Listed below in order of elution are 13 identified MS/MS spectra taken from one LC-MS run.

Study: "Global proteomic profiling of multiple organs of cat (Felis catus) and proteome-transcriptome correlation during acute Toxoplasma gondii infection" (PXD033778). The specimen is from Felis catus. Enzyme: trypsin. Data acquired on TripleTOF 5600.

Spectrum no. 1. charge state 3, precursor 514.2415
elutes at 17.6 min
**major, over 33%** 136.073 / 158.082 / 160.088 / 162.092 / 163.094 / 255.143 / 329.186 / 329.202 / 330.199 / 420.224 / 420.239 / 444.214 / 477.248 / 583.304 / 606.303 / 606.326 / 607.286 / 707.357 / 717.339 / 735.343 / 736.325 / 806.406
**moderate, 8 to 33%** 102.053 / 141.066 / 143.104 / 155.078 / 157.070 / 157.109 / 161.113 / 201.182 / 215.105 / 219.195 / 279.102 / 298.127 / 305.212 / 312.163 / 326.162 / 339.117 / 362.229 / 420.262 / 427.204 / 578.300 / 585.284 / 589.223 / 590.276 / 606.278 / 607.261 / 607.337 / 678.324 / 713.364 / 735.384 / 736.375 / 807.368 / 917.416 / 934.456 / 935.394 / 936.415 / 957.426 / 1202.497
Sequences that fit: {"(itraq8)-DGEEAGAYDGPR": "firm"}
Precursor neutral mass: 1539.703 Da
Ion assignments: 136.073 -> Y immonium | 157.109 -> y1-H2O | 255.143 -> y2-NH3 | 305.212 -> tag ion | 312.163 -> y3-NH3 | 420.239 -> b1 | 444.214 -> y4 | 578.300 -> a3 | 606.303 -> b3 | 607.286 -> y5 | 678.324 -> y6 | 717.339 -> b4-H2O | 735.343 -> b4 | 917.416 -> y9-H2O | 934.456 -> b7

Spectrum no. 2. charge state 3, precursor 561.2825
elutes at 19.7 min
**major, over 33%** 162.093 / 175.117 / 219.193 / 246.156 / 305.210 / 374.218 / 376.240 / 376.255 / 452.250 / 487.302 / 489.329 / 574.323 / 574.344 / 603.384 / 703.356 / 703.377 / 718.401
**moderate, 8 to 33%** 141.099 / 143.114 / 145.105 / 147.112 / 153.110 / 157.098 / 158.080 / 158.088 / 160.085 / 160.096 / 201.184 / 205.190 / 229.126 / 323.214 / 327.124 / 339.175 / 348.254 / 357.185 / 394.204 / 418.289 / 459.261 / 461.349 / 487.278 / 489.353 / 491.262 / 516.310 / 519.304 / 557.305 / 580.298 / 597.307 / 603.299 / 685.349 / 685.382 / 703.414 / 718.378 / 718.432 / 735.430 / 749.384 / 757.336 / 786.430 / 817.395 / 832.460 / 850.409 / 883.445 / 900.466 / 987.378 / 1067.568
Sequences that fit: {"(itraq8)-ALNDNM(ox)ESLQAR": "firm"}
Precursor neutral mass: 1680.826 Da
Ion assignments: 175.117 -> y1 | 229.126 -> y2-NH3 | 246.156 -> y2 | 348.254 -> a1 | 357.185 -> y3-NH3 | 374.218 -> y3 | 376.255 -> b1 | 487.302 -> y4 | 489.329 -> b2 | 557.305 -> y5-NH3 | 574.323 -> y5 | 603.384 -> b3 | 703.377 -> y6 | 718.401 -> b4 | 832.460 -> b5 | 850.409 -> y7

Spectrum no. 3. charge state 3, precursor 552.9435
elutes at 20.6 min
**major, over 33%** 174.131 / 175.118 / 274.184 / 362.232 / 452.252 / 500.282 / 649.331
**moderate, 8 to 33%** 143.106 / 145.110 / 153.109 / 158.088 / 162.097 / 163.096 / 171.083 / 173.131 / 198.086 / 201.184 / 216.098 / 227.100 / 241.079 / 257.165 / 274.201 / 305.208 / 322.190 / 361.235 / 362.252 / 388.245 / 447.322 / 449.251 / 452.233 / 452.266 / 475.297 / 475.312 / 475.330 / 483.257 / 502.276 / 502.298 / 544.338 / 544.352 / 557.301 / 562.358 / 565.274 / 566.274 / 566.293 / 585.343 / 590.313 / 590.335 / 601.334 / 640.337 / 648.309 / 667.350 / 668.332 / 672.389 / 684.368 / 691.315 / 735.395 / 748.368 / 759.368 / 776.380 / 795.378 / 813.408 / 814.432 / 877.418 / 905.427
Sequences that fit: {"(itraq8)-M(ox)NTLEM(ox)TPEVR": "firm"}
Precursor neutral mass: 1655.809 Da
Ion assignments: 175.118 -> y1 | 257.165 -> y2-NH3 | 274.184 -> y2 | 452.252 -> b1 | 483.257 -> y4-NH3 | 500.282 -> y4 | 566.293 -> b2 | 601.334 -> y5 | 649.331 -> b3-H2O | 667.350 -> b3 | 684.368 -> y6-CH4SO | 748.368 -> y6 | 813.408 -> y7-CH4SO | 877.418 -> y7

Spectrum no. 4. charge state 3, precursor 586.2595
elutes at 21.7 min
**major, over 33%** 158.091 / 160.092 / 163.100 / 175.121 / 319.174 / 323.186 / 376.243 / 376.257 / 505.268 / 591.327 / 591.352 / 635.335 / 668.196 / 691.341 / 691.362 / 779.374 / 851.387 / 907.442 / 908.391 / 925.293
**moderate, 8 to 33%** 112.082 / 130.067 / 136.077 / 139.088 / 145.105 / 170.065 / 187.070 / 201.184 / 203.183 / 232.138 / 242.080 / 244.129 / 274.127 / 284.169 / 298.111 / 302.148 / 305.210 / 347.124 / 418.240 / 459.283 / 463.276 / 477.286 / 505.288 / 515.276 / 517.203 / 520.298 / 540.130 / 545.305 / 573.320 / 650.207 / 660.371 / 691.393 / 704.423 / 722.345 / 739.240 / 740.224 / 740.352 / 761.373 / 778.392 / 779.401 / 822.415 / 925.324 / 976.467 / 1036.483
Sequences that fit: {"(itraq8)-ASGSENEGDYNPGR": "good"}
Precursor neutral mass: 1755.757 Da
Ion assignments: 136.077 -> Y immonium | 158.091 -> y1-NH3 | 175.121 -> y1 | 232.138 -> y2 | 305.210 -> tag ion | 376.243 -> b1 | 463.276 -> b2 | 520.298 -> b3 | 1036.483 -> b8

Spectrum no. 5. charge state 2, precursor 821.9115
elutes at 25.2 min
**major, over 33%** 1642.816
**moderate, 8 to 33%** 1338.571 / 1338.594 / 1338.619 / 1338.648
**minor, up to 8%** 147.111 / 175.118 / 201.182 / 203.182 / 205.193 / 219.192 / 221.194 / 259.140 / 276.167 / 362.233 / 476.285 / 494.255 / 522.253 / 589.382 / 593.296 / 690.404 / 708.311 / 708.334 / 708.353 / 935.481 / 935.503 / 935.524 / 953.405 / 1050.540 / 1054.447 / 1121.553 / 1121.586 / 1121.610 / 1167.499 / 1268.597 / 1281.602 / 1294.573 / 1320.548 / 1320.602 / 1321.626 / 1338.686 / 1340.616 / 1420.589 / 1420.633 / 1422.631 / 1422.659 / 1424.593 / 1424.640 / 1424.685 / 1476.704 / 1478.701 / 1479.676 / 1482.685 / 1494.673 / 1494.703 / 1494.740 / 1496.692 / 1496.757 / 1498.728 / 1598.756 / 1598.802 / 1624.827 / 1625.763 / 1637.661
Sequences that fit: {"(itraq8)-GC(cam)ADNMTLTVTR": "good"}
Precursor neutral mass: 1641.808 Da
Ion assignments: 175.118 -> y1 | 259.140 -> y2-NH3 | 276.167 -> y2 | 362.233 -> b1 | 476.285 -> y4 | 593.296 -> b3 | 690.404 -> y6 | 708.334 -> b4 | 935.503 -> y8 | 953.405 -> b6 | 1050.540 -> y9 | 1054.447 -> b7 | 1121.553 -> y10 | 1268.597 -> b9 | 1281.602 -> y11 | 1642.816 -> precursor

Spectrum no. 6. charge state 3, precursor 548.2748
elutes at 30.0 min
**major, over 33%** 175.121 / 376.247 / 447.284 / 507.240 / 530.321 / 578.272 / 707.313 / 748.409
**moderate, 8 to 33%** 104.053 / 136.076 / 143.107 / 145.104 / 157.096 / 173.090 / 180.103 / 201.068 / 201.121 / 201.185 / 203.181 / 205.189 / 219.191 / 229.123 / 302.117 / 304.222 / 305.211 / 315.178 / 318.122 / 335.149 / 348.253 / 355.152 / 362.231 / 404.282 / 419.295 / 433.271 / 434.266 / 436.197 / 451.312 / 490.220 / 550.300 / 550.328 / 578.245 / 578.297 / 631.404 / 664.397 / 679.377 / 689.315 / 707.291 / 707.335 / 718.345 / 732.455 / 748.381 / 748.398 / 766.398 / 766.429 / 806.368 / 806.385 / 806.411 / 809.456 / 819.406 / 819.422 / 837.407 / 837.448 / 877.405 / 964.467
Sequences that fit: {"(itraq8)-AATMSAVEAATC(cam)R": "firm"}
Precursor neutral mass: 1641.803 Da
Ion assignments: 104.053 -> M immonium | 173.090 -> int AT | 175.121 -> y1 | 305.211 -> tag ion | 318.122 -> y2-NH3 | 335.149 -> y2 | 348.253 -> a1 | 376.247 -> b1 | 419.295 -> a2 | 436.197 -> y3 | 447.284 -> b2 | 507.240 -> y4 | 530.321 -> b3-H2O | 578.272 -> y5 | 679.377 -> b4 | 689.315 -> y6-H2O | 707.313 -> y6 | 748.398 -> b5-H2O | 766.398 -> b5 | 806.385 -> y7 | 819.422 -> b6-H2O | 837.448 -> b6 | 877.405 -> y8 | 964.467 -> y9

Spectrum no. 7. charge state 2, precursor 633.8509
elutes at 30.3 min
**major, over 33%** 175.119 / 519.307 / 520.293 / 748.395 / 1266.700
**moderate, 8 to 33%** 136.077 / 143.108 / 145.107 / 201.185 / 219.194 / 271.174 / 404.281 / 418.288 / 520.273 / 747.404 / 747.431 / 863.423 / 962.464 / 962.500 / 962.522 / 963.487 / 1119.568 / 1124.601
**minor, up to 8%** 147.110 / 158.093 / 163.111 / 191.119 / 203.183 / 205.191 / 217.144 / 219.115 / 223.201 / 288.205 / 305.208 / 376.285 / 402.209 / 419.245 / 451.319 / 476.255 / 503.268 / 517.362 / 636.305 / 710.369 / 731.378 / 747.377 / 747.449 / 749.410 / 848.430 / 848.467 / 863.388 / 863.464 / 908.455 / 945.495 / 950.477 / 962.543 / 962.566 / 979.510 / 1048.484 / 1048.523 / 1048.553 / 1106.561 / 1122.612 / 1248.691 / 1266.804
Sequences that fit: {"(itraq8)-VDEAM(ox)ILR": "good"}
Precursor neutral mass: 1265.687 Da
Ion assignments: 158.093 -> y1-NH3 | 175.119 -> y1 | 271.174 -> y2-NH3 | 288.205 -> y2 | 376.285 -> a1 | 404.281 -> b1 | 519.307 -> b2 | 731.378 -> y6-NH3 | 748.395 -> y6 | 863.423 -> y7 | 979.510 -> b6 | 1266.700 -> precursor

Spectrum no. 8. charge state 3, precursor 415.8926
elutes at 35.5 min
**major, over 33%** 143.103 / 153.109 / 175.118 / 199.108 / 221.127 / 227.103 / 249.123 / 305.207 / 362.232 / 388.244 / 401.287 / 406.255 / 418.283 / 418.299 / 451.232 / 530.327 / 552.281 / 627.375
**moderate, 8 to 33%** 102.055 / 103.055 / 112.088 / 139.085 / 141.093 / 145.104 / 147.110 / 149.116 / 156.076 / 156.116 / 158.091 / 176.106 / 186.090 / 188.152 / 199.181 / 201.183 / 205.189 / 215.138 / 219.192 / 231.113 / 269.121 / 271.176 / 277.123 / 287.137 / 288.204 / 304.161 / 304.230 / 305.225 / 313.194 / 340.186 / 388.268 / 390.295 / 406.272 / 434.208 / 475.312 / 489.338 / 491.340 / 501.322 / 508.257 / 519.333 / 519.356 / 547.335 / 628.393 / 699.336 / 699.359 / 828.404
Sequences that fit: {"(itraq8)-IEFTFER": "firm"}
Precursor neutral mass: 1244.656 Da
Ion assignments: 102.055 -> E immonium | 112.088 -> R-NH3 immonium | 158.091 -> y1-NH3 | 175.118 -> y1 | 287.137 -> y2-NH3 | 304.161 -> y2 | 390.295 -> a1 | 418.299 -> b1 | 434.208 -> y3-NH3 | 451.232 -> y3 | 547.335 -> b2 | 552.281 -> y4 | 699.336 -> y5 | 828.404 -> y6

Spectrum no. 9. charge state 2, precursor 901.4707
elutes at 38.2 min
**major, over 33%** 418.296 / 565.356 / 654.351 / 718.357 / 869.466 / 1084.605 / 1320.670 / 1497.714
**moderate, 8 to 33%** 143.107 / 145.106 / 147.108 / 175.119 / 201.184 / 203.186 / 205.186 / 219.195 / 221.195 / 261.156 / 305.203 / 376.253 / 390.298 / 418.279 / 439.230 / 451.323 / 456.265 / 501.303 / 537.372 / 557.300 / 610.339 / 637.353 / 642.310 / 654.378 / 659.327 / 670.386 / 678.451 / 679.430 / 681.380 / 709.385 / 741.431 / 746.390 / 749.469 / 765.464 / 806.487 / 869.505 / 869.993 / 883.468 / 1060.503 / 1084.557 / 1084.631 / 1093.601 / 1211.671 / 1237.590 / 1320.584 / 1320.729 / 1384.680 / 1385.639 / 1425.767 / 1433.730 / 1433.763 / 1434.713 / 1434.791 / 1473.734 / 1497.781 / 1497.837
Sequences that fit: {"(itraq8)-LFLAGYDPTPTM(ox)R": "good"}
Precursor neutral mass: 1800.927 Da
Ion assignments: 175.119 -> y1 | 390.298 -> a1 | 418.296 -> b1 | 537.372 -> a2 | 678.451 -> b3 | 718.357 -> y6 | 1060.503 -> y10-CH4SO | 1084.605 -> b7 | 1237.590 -> y11 | 1384.680 -> y12

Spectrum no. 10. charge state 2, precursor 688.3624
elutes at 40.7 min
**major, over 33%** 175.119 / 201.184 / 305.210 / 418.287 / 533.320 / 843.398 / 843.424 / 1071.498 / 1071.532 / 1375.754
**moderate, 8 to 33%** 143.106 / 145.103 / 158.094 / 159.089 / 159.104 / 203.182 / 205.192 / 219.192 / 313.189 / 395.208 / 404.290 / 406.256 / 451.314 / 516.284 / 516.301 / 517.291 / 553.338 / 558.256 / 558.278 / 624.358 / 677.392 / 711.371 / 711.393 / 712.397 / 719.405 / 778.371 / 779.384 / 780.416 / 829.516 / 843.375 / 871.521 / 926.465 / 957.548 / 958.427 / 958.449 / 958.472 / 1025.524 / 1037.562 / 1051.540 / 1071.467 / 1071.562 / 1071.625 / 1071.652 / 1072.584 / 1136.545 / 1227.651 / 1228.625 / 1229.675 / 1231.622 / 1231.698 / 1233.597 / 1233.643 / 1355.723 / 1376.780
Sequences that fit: {"(itraq8)-LDWVYGYR": "firm"}
Precursor neutral mass: 1374.710 Da
Ion assignments: 158.094 -> y1-NH3 | 159.089 -> W immonium | 175.119 -> y1 | 395.208 -> y3 | 533.320 -> b2 | 558.278 -> y4 | 719.405 -> b3 | 843.424 -> y6 | 958.449 -> y7

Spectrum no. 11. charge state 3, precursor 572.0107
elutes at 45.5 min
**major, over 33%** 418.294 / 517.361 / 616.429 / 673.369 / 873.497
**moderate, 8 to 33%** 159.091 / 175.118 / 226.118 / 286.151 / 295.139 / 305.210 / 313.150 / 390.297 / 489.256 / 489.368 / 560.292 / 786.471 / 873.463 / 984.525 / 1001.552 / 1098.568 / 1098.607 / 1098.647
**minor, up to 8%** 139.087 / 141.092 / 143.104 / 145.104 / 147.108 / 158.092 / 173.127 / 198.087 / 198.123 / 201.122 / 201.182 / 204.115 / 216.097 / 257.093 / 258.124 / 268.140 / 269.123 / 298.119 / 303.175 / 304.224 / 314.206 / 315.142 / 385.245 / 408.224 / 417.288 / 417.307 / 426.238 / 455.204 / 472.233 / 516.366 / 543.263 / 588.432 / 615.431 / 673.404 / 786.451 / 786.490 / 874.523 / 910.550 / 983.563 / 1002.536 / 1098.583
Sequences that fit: {"(itraq8)-LVVPQSLLAWQR": "firm"}
Precursor neutral mass: 1713.010 Da
Ion assignments: 158.092 -> y1-NH3 | 159.091 -> W immonium | 173.127 -> int SL-CO | 175.118 -> y1 | 198.087 -> int QS-H2O | 198.123 -> int PQ-CO | 201.122 -> int SL | 216.097 -> int QS | 226.118 -> int PQ | 258.124 -> int AW | 286.151 -> y2-NH3 | 295.139 -> int PQS-H2O | 303.175 -> y2 | 305.210 -> tag ion | 313.150 -> int PQS | 314.206 -> int SLL | 315.142 -> int WQ | 385.245 -> int SLLA | 390.297 -> a1 | 418.294 -> b1 | 472.233 -> y3-NH3 | 489.256 -> y3 | 489.368 -> a2 | 517.361 -> b2 | 543.263 -> y4-NH3 | 560.292 -> y4 | 588.432 -> a3 | 616.429 -> b3 | 673.369 -> y5 | 786.471 -> y6 | 873.497 -> y7 | 910.550 -> b6-H2O | 984.525 -> y8-NH3 | 1001.552 -> y8 | 1098.607 -> y9

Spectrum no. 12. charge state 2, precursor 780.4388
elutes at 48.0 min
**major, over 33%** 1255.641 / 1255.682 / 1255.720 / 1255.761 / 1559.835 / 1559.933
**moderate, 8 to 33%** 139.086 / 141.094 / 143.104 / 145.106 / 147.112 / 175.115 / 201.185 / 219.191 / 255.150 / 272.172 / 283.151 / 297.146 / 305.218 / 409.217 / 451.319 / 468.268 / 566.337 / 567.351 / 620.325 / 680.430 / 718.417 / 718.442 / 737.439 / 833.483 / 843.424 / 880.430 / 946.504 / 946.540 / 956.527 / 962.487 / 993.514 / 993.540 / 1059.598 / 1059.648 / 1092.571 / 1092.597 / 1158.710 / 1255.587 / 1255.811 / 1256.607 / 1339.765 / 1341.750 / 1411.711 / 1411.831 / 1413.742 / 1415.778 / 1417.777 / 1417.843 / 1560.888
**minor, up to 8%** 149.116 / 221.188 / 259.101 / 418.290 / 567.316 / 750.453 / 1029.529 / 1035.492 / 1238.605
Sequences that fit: {"(itraq8)-YVLGMQELFR": "good"}
Precursor neutral mass: 1558.863 Da
Ion assignments: 468.268 -> b1 | 567.351 -> b2 | 680.430 -> b3 | 737.439 -> b4 | 880.430 -> y7 | 993.514 -> y8 | 1092.597 -> y9

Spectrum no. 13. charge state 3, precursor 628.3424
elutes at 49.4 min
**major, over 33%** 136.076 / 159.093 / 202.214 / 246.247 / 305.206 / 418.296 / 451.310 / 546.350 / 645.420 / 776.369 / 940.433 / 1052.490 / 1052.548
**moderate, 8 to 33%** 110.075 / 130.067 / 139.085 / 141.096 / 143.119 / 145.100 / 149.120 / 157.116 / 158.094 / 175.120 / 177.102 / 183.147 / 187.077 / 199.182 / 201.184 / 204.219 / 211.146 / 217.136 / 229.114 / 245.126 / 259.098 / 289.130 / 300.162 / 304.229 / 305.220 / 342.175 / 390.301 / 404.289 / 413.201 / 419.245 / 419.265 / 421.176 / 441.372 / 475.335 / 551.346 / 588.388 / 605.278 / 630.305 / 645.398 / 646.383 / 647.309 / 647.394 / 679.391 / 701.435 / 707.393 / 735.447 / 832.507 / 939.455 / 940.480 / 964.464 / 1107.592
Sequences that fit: {"(itraq8)-IQVWLYEQVNMR": "good"}
Precursor neutral mass: 1882.005 Da
Ion assignments: 136.076 -> Y immonium | 158.094 -> y1-NH3 | 159.093 -> W immonium | 175.120 -> y1 | 289.130 -> y2-NH3 | 342.175 -> int QVN | 390.301 -> a1 | 418.296 -> b1 | 546.350 -> b2 | 630.305 -> y5-NH3 | 645.420 -> b3 | 776.369 -> y6